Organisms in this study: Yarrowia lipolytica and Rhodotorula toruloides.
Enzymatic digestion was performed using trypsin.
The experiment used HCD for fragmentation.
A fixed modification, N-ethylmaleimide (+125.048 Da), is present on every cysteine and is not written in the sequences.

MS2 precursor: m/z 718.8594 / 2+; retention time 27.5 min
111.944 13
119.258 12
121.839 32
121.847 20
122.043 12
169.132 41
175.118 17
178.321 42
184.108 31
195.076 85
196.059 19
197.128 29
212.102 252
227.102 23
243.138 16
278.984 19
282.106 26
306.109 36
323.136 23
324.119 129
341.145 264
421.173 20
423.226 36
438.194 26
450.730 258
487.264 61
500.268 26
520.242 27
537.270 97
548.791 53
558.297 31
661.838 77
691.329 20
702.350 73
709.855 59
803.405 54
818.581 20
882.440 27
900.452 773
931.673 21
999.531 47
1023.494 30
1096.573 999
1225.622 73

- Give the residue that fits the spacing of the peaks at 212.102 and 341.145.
  The two peaks differ by 129.043; this matches glutamate (E), residue mass 129.043.

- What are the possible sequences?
  NPEPVPTGSAPQSR (99%)

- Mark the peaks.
  169.132 (internal PV-CO) | 175.118 (y1) | 184.108 (a2) | 195.076 (b2-NH3) | 197.128 (internal PV) | 212.102 (b2) | 227.102 (internal PE) | 323.136 (b3-H2O) | 324.119 (b3-NH3) | 341.145 (b3) | 421.173 (b4-NH3) | 423.226 (internal PEPV) | 438.194 (b4) | 450.730 (y9^2) | 487.264 (y4) | 500.268 (y10^2) | 520.242 (b5-NH3) | 537.270 (b5) | 548.791 (y11^2) | 558.297 (y5) | 661.838 (y13^2) | 702.350 (y7) | 709.855 (prec-H2O^2) | 803.405 (y8) | 882.440 (y9-H2O) | 900.452 (y9) | 999.531 (y10) | 1096.573 (y11) | 1225.622 (y12)

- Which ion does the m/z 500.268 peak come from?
  The peak at m/z 500.268 belongs to y10^2, i.e. the last 10 residues (VPTGSAPQSR), charge 2+.

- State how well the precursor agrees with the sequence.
  The theoretical value, m/z 718.8601, yields a relative error of -0.9 ppm.

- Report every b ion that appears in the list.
  b2, b3, b4 and b5.

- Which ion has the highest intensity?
  Ion: y11. m/z: 1096.573. Corresponds to the last 11 residues (PVPTGSAPQSR), charge 1+.